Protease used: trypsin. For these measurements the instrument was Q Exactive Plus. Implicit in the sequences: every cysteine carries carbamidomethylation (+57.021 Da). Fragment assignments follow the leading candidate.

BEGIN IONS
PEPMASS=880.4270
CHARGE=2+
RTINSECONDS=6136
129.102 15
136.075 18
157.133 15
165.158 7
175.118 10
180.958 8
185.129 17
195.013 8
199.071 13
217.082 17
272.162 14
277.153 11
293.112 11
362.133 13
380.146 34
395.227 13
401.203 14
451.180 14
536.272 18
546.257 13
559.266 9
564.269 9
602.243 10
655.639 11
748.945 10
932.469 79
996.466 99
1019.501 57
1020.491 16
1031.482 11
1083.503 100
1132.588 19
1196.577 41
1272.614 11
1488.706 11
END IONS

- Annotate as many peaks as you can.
  395.227 y(3) +TFK | 996.466 y(8) | 1083.503 y(9) +S | 1196.577 y(10) +L | 1488.706 y(12) +EY | 185.129 b(2) +LA | 272.162 b(3) +S | 401.203 b(4) +E | 564.269 b(5) +Y | 129.102 y(1)-H2O | 277.153 y(2)-NH3 | 932.469 y(8)-CH4SO | 1019.501 y(9)-CH4SO | 1132.588 y(10)-CH4SO | 546.257 b(5)-H2O | 157.133 a(2) | 536.272 a(5) | 199.071 internal SE-H2O | 217.082 internal SE | 293.112 internal EY | 362.133 internal SEY-H2O | 380.146 internal SEY | 451.180 internal ASEY | 136.075 immonium Y

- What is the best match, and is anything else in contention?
  LASEYLSPEEM(+15.99)VTFK (99%)

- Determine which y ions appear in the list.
  y3, y8, y9, y10 and y12.

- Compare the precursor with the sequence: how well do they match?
  The calculated m/z equals 880.4266; accordingly, the error equals +0.5 ppm.